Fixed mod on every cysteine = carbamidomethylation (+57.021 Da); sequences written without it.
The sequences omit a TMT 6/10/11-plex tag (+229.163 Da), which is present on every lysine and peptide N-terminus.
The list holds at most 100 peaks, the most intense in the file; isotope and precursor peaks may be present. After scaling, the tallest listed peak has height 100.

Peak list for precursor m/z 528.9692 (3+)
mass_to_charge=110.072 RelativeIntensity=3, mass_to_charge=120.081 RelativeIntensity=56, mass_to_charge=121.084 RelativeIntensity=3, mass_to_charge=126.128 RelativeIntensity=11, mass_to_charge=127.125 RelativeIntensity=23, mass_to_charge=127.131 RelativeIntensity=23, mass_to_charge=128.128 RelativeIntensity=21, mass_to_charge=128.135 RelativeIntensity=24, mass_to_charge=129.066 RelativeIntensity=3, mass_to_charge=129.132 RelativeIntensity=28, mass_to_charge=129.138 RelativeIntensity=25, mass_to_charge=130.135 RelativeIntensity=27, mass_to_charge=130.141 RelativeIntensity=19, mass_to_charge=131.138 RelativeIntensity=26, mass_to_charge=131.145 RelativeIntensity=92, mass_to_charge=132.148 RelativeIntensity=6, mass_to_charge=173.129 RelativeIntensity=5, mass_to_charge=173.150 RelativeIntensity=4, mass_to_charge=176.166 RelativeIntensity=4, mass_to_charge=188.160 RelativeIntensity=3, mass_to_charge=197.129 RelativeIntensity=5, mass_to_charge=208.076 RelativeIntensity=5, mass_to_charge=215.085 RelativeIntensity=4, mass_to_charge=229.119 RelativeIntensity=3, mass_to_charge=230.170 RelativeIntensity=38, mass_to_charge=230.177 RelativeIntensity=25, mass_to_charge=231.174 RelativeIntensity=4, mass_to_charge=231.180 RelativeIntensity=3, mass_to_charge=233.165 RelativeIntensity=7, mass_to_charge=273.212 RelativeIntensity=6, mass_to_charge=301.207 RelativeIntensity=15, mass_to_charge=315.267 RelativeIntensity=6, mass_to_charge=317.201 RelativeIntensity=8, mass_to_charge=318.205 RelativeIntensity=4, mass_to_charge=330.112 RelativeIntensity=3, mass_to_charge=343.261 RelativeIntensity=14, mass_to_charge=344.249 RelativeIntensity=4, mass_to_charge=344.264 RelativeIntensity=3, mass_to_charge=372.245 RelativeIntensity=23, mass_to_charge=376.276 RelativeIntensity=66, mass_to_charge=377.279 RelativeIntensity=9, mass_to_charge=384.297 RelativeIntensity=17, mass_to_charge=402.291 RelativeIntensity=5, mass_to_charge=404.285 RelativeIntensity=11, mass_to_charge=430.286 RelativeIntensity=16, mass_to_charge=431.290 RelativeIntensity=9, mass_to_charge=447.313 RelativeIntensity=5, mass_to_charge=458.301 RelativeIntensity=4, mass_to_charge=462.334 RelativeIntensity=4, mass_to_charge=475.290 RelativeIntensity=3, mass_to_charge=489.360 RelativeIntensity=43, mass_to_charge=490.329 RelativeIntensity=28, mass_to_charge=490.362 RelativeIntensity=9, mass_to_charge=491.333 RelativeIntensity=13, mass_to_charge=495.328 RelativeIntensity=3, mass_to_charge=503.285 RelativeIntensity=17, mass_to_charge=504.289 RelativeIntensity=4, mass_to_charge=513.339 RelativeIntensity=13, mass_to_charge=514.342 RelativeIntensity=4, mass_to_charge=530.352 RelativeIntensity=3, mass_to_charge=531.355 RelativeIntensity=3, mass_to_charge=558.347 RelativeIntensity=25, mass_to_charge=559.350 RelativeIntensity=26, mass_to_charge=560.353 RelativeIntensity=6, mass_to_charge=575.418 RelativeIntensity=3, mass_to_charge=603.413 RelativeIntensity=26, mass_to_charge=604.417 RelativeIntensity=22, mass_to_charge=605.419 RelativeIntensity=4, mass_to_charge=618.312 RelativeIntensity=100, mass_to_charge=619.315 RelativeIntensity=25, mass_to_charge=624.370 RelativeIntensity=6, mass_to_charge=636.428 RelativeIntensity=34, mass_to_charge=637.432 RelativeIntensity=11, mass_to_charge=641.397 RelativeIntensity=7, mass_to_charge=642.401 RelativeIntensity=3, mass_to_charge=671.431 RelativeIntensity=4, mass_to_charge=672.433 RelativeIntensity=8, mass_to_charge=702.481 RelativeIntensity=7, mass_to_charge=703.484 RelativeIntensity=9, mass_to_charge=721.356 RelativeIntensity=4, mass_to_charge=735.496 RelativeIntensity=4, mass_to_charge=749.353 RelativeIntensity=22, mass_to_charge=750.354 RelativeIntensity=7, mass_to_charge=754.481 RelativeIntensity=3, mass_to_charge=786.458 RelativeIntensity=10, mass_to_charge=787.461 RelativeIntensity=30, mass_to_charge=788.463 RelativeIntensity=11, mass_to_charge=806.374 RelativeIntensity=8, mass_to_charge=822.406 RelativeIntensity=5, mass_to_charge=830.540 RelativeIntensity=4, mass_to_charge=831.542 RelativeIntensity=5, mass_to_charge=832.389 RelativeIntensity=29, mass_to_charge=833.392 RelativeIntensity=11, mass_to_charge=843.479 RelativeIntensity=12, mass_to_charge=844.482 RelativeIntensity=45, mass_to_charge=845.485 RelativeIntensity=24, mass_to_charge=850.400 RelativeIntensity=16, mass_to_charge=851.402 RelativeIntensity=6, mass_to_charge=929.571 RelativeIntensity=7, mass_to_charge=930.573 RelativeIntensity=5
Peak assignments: [(376.28, "y1"), (489.36, "y2"), (636.43, "y3"), (735.50, "y4"), (301.21, "b1"), (372.25, "b2"), (503.29, "b3"), (618.31, "b4"), (749.35, "b5"), (850.40, "b6"), (832.39, "b6-H2O"), (273.21, "a1"), (344.25, "a2"), (475.29, "a3"), (721.36, "a5"), (822.41, "a6"), (120.08, "imm(F)"), (230.17, "cleaved tag"), (126.13, "tag reporter"), (127.13, "tag reporter"), (127.13, "tag reporter"), (128.13, "tag reporter"), (128.14, "tag reporter"), (129.13, "tag reporter"), (129.14, "tag reporter"), (130.14, "tag reporter"), (130.14, "tag reporter"), (131.14, "tag reporter"), (131.15, "tag reporter"), (121.08, "imm(F) isotope"), (132.15, "tag reporter isotope"), (231.17, "cleaved tag isotope"), (377.28, "y1 isotope"), (490.36, "y2 isotope"), (504.29, "b3 isotope"), (619.32, "b4 isotope"), (637.43, "y3 isotope"), (750.35, "b5 isotope"), (833.39, "b6-H2O isotope"), (851.40, "b6 isotope")]
ID: AAMDMTVFLK - secure, 99%
Modified residues: only the fixed ones
Organism: Homo sapiens
Observed mass: 1583.886 Da
Residues whose order the peaks leave open: none

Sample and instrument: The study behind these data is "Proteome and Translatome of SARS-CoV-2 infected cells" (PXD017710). Taxon: Homo sapiens. Experimental condition: run type: fraction series; material: cells; fraction: 7. Protease for the digest: trypsin. Precursors were fragmented using HCD; instrument: Q Exactive HF.